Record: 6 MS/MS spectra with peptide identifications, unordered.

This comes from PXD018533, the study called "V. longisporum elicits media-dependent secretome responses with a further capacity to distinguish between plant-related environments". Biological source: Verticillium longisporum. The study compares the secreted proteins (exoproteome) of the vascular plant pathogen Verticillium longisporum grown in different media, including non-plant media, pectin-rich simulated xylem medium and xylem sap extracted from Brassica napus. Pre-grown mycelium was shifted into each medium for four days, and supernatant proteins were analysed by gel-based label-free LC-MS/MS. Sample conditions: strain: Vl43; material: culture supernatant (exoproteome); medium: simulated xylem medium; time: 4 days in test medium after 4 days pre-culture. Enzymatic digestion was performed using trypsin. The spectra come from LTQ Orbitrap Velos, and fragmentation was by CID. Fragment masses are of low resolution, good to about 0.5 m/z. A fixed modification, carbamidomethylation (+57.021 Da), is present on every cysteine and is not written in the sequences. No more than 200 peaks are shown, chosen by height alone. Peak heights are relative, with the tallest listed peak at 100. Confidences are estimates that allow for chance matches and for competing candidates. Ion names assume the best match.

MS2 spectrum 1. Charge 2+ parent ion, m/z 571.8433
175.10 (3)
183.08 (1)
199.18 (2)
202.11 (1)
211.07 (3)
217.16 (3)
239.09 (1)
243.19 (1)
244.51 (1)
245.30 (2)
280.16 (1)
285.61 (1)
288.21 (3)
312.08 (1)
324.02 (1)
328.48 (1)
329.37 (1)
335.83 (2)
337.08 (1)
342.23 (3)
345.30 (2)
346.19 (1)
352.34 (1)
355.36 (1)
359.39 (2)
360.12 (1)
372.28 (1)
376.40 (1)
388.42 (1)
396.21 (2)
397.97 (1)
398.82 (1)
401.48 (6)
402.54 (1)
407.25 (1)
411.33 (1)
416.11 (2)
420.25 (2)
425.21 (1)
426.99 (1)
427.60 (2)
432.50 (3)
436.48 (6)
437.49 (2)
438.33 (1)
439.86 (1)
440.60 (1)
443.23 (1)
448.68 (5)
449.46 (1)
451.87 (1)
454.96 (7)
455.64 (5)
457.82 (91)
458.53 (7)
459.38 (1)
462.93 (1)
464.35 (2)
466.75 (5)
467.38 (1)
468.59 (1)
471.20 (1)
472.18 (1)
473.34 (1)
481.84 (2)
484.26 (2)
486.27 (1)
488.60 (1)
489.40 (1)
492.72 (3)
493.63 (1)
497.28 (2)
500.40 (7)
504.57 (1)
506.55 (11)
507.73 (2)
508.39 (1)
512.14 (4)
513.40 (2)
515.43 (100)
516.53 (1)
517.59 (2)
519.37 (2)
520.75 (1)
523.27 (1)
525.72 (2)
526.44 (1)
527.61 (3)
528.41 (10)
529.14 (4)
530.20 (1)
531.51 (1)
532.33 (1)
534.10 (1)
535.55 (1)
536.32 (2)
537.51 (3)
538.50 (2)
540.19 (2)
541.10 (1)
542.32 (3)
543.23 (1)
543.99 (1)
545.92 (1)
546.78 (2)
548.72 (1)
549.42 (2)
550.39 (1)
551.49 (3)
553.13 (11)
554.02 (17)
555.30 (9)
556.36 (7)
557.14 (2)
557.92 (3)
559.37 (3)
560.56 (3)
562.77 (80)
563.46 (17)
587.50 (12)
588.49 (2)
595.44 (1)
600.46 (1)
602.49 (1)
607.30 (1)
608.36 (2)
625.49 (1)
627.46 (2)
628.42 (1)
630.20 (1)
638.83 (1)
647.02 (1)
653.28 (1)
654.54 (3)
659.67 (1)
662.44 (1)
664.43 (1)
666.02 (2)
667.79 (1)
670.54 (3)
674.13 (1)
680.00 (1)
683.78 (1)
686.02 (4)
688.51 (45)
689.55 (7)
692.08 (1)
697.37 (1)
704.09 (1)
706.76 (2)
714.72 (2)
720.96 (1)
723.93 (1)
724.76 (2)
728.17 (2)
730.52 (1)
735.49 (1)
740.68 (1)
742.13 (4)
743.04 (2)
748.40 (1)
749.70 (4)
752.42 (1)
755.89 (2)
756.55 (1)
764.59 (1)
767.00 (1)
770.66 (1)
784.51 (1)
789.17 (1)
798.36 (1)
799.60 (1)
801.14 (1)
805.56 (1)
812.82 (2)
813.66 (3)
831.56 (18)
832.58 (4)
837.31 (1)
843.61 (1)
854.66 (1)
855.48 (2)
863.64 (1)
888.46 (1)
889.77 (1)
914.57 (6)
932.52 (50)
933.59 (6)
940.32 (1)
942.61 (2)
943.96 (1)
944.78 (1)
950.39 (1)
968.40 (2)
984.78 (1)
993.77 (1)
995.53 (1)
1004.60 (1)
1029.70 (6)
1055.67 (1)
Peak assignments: 175.10 = y1+ +R | 288.21 = y2+ +L | 831.56 = y7+ | 932.52 = y8+ +T | 1029.70 = y9+ +P | 515.43 = y9++ | 211.07 = b2+ +LP | 914.57 = y8-H2O+ | 457.82 = y8-H2O++ | 506.55 = y9-H2O++ | 562.77 = p-H2O++ | 832.58 = y7+ isotope | 933.59 = y8+ isotope
Peptide candidates:
- LPTIHVHGLR (99%)
Mods: none
Mass error: +0.0 ppm
Bonds covered: 5 of 9

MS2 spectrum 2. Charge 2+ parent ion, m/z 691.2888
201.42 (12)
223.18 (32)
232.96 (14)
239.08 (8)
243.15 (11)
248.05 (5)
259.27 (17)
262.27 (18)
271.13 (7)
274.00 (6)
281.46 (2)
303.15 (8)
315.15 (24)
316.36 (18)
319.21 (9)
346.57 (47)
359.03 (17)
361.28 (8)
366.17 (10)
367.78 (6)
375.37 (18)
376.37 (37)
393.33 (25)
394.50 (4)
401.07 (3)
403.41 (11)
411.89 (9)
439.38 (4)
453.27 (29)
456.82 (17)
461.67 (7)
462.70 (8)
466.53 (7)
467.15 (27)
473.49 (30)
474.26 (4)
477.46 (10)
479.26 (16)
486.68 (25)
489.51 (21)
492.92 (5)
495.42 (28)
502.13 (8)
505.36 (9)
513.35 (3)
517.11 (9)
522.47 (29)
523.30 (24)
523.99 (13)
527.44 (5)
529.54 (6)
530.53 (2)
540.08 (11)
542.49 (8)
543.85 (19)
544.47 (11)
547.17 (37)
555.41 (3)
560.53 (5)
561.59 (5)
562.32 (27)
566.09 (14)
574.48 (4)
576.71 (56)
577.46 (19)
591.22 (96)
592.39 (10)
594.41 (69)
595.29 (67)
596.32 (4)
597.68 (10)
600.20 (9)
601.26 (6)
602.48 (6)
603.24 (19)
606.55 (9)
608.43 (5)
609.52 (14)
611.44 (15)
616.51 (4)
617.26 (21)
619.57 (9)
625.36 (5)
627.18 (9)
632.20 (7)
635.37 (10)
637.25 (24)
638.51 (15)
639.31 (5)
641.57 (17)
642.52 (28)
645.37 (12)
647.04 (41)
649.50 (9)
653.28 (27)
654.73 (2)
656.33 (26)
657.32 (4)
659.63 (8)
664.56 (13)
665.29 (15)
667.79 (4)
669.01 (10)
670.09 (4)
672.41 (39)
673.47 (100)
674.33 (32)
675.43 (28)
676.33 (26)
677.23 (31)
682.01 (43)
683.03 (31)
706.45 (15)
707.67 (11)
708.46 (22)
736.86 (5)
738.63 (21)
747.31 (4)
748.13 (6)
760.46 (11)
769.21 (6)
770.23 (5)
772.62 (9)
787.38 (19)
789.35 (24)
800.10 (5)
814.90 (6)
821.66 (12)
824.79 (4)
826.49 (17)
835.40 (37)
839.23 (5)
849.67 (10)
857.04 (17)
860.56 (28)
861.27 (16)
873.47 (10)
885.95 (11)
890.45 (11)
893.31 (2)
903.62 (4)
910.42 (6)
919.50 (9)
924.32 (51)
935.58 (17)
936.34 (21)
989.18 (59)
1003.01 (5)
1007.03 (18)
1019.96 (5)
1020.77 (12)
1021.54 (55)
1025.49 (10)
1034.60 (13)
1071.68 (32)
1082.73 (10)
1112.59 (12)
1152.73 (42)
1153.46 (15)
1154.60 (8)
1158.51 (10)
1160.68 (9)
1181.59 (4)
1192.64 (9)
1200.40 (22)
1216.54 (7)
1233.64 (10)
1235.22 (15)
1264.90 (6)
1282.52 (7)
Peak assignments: 262.27 = y2+ +DK | 393.33 = y3+ +M | 635.37 = y5+ +LE | 706.45 = y6+ +A | 835.40 = y7+ +E | 1021.54 = y8+ +W | 1181.59 = y9+ +C | 591.22 = y9++ | 361.28 = b3+ +AEC | 547.17 = b4+ +W | 747.31 = b6+ +EA | 989.18 = b8+ +LE | 682.01 = p-H2O++ | 394.50 = y3+ isotope
Peptide candidates:
- AECWEALEMDK (99%)
Mods: only the fixed ones
Mass error: -4.3 ppm
Bonds covered: 7 of 10

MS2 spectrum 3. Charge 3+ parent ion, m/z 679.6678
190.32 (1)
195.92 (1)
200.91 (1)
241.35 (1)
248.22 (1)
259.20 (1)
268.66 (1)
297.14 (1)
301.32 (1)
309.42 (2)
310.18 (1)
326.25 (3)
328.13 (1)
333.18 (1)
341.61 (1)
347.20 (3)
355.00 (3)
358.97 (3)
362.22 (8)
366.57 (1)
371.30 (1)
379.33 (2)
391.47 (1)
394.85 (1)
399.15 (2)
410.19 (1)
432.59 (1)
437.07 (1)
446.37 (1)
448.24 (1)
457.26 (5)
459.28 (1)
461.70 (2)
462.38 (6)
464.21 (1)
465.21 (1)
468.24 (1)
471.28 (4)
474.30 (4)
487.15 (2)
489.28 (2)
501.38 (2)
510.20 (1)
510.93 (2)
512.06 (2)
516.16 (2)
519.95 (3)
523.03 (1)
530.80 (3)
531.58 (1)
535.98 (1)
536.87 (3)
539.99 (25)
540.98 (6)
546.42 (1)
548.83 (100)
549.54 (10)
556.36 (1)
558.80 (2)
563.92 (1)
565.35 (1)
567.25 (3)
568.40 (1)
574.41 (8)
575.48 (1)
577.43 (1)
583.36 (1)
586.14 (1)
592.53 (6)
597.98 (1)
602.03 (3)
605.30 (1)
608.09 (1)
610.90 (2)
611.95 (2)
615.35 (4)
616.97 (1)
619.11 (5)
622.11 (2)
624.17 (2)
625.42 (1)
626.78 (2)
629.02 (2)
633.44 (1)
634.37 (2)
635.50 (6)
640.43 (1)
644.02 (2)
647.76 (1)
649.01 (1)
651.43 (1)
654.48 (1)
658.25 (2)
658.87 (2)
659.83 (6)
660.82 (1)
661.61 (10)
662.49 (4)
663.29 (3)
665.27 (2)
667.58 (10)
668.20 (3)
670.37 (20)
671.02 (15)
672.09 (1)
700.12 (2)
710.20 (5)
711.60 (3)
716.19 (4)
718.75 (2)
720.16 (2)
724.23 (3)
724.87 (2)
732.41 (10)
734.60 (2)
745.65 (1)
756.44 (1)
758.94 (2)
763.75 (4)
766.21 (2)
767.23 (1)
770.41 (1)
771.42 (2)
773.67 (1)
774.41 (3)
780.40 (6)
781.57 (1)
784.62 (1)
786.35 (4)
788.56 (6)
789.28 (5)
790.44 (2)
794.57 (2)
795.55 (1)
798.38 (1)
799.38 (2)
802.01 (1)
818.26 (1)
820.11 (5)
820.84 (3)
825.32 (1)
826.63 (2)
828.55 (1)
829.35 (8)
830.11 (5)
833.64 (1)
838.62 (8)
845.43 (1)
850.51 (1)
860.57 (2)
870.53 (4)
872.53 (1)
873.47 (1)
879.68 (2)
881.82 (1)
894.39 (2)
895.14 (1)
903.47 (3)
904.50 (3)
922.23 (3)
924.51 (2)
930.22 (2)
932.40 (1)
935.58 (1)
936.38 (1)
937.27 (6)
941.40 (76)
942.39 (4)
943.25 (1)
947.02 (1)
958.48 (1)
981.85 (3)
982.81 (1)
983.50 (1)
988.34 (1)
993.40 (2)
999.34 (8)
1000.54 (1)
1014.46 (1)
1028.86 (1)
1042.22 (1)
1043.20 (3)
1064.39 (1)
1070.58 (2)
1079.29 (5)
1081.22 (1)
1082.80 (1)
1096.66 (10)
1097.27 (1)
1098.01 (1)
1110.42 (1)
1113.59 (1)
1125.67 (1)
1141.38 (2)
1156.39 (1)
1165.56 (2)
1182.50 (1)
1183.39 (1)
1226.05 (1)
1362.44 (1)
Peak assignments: 362.22 = y3+ +SQK | 574.41 = y5+ +LV | 788.56 = y7+ +TI | 1096.66 = y10+ +PPN | 548.83 = y10++ | 629.02 = y11++ +C | 820.11 = y15++ | 941.40 = b8+ | 732.41 = b13++ | 838.62 = b15++ +LV | 670.37 = y6-NH3+ | 539.99 = y10-H2O++ | 667.58 = b12-NH3++ | 575.48 = y5+ isotope | 942.39 = b8+ isotope
Peptide candidates:
- TCHPLDGCPPNTILVSQK (99%)
Mods: only the fixed ones
Mass error: -0.2 ppm
Bonds covered: 6 of 17

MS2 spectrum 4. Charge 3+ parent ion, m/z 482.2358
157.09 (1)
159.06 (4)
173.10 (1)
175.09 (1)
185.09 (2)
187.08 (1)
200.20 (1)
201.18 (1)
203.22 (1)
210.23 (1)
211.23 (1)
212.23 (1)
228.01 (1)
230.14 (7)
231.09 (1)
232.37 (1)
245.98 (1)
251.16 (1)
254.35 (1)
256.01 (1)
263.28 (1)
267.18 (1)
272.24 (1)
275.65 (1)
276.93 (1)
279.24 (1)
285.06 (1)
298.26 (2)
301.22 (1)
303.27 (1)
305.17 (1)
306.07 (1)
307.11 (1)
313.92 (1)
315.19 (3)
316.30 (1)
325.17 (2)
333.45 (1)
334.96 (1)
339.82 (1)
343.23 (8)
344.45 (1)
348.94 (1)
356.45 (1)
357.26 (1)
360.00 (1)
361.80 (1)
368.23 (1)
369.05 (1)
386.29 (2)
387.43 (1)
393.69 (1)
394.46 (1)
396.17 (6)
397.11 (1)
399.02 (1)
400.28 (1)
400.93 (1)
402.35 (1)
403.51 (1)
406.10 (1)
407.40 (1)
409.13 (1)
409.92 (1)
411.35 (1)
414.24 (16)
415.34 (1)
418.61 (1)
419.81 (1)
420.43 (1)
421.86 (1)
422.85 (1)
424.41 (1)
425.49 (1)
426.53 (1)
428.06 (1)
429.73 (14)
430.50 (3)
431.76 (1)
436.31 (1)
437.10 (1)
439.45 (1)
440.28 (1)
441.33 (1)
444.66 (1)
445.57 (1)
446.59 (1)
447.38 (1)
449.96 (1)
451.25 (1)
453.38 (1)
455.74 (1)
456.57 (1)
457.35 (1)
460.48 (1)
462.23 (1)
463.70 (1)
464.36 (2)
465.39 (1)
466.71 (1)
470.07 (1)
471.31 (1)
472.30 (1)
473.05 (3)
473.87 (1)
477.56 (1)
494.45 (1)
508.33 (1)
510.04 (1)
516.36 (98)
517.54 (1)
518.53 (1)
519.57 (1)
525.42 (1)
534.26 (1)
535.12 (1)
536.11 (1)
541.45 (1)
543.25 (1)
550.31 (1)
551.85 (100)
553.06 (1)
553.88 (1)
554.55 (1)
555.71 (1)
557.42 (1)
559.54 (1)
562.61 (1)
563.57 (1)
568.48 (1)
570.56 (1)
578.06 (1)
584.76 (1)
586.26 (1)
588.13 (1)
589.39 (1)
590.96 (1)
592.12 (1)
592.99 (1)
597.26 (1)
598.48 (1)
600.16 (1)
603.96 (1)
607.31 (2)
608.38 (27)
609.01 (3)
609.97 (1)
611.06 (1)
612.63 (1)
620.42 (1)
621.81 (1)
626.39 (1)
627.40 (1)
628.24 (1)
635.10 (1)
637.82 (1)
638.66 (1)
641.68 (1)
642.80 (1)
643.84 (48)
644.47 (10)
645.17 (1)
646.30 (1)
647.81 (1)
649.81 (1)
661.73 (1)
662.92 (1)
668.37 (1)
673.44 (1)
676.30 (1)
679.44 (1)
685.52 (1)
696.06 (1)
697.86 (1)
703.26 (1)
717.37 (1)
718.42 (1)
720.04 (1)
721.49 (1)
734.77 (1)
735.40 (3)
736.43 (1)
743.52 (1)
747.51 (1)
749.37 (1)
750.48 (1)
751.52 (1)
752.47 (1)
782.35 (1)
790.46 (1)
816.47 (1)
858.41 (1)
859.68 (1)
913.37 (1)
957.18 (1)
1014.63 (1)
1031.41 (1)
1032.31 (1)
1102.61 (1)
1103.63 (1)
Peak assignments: 516.36 = y9++ | 551.85 = y10++ +A | 608.38 = y11++ +L | 643.84 = y12++ +A | 429.73 = y12+++ | 159.06 = b2+ +SA | 230.14 = b3+ +A | 343.23 = b4+ +L | 414.24 = b5+ +A | 607.31 = b12++ | 396.17 = b5-H2O+ | 315.19 = a4+ | 397.11 = b5-H2O+ isotope | 415.34 = b5+ isotope
Peptide candidates:
- SAALAGDYQQHAGR (90%)
Mods: none
Mass error: +0.1 ppm
Bonds covered: 5 of 13

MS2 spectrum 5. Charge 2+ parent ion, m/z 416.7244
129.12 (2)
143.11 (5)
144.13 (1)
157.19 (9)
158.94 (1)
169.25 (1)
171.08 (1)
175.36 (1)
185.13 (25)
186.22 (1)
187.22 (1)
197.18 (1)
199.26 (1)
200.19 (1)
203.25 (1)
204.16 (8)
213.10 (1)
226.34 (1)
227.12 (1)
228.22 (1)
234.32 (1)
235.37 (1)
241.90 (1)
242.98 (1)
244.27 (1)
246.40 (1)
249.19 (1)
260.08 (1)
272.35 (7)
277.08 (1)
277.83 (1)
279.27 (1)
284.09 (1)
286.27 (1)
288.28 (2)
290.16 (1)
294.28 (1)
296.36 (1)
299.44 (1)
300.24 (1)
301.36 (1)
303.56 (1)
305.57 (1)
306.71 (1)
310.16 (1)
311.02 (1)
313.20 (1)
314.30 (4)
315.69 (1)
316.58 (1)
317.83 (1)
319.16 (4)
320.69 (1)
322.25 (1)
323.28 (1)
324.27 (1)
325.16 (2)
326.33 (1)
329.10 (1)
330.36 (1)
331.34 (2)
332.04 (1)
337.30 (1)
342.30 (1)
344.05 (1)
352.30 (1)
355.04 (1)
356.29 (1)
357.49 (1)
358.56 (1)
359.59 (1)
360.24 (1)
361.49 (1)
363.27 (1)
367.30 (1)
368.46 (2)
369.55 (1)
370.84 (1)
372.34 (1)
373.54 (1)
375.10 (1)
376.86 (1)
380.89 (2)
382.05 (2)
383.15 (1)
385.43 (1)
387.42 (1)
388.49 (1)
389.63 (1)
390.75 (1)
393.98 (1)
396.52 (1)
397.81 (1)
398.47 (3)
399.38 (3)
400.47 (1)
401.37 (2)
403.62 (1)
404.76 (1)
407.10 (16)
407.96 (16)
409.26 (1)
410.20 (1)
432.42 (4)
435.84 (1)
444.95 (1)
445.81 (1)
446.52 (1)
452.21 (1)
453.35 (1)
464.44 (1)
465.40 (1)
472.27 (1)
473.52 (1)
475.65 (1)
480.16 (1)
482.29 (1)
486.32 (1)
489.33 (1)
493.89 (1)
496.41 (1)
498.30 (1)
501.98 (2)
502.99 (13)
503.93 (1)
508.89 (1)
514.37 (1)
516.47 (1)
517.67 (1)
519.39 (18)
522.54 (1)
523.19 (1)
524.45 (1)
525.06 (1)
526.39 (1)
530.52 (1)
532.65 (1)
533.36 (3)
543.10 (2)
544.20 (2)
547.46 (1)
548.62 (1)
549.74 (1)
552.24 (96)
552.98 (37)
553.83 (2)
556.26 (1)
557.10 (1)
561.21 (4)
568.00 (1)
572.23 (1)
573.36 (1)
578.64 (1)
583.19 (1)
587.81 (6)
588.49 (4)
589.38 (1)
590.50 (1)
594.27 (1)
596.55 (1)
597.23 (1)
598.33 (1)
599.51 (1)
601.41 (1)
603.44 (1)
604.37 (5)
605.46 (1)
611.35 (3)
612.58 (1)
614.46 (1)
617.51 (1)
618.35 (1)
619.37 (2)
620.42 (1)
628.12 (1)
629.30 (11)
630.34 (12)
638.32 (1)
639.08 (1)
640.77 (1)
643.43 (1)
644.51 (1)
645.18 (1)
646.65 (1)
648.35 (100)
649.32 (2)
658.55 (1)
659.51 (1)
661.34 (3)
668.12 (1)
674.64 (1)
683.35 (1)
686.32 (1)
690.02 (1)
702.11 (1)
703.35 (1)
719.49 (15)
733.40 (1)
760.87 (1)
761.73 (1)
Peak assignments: 204.16 = y2+ +GK | 319.16 = y3+ +D | 519.39 = y5+ +SI | 648.35 = y6+ +E | 719.49 = y7+ +A | 185.13 = b2+ +LA | 314.30 = b3+ +E | 401.37 = b4+ +S | 629.30 = b6+ +ID | 129.12 = y1-H2O+ | 630.34 = y6-H2O+ | 611.35 = b6-H2O+ | 157.19 = a2+ | 407.96 = p-H2O++ | 649.32 = y6+ isotope
Peptide candidates:
- LAESIDGK (99%)
Mods: none
Mass error: +0.5 ppm
Bonds covered: 6 of 7

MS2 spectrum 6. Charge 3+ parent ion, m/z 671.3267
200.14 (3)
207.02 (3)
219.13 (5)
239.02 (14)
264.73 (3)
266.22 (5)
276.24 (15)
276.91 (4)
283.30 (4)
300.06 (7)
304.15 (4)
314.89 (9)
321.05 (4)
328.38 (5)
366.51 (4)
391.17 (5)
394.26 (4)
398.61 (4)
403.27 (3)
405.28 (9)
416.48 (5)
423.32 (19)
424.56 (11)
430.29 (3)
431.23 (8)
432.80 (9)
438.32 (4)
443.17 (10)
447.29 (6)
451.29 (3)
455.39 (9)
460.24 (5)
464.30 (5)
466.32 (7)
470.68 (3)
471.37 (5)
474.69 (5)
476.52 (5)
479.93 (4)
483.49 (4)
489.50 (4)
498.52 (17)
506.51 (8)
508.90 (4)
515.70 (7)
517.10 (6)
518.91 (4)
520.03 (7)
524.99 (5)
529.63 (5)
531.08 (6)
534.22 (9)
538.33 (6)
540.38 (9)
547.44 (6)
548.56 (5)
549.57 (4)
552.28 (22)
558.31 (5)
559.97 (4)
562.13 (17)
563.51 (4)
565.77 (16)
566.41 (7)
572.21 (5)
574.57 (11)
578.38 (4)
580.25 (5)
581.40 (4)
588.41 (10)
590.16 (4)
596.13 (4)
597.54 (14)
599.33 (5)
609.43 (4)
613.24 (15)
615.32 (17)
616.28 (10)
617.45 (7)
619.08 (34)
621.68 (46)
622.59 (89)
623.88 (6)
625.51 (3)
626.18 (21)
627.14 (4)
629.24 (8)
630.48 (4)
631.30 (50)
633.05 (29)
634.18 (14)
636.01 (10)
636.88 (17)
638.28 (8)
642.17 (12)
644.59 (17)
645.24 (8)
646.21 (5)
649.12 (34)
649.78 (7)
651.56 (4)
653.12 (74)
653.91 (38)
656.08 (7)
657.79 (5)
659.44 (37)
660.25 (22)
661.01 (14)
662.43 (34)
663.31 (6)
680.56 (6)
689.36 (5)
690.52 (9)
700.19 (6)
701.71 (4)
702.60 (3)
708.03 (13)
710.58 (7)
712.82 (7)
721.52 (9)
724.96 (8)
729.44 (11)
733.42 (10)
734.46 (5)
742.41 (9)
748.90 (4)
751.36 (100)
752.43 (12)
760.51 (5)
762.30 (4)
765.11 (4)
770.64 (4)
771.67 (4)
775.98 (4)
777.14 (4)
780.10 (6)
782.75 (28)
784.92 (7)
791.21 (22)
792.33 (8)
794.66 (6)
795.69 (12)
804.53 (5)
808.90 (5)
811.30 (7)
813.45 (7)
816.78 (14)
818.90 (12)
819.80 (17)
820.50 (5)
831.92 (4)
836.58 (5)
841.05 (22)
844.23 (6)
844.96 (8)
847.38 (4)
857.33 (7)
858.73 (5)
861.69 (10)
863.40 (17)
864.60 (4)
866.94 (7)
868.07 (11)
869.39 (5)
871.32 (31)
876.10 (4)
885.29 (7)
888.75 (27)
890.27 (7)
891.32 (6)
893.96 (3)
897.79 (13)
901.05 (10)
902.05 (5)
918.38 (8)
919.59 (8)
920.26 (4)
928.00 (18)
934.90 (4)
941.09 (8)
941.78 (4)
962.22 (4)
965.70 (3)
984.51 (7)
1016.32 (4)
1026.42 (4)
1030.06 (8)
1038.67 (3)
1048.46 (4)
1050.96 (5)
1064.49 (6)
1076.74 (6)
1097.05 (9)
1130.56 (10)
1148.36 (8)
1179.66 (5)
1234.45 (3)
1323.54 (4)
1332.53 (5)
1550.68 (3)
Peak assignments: 276.24 = y2+ +TR | 423.32 = y3+ +M[+15.9949] | 552.28 = y4+ +E | 751.36 = y6+ +AQ | 432.80 = y7++ +I | 597.54 = y10++ +VET | 690.52 = y11++ +W | 841.05 = y14++ +VMA | 897.79 = y15++ +L | 219.13 = b2+ +MS | 431.23 = b4+ +LV | 562.13 = b5+ +M | 918.38 = b8+ +AWV | 631.30 = b11++ +ETI | 795.69 = b14++ +AQE | 919.59 = b16++ +M[+15.9949]T | 405.28 = y3-H2O+ | 733.42 = y6-H2O+ | 615.32 = b6-H2O+ | 1130.56 = b10-H2O+ | 565.77 = b10-H2O++ | 622.59 = b11-H2O++ | 534.22 = y4-H2O+ or a5+ | 734.46 = y6-H2O+ isotope | 752.43 = y6+ isotope
Peptide candidates:
- MSLVMAWVETIAQEM[+15.9949]TR (99%)
Mods: oxidation on M15
Mass error: +0.3 ppm
Bonds covered: 13 of 16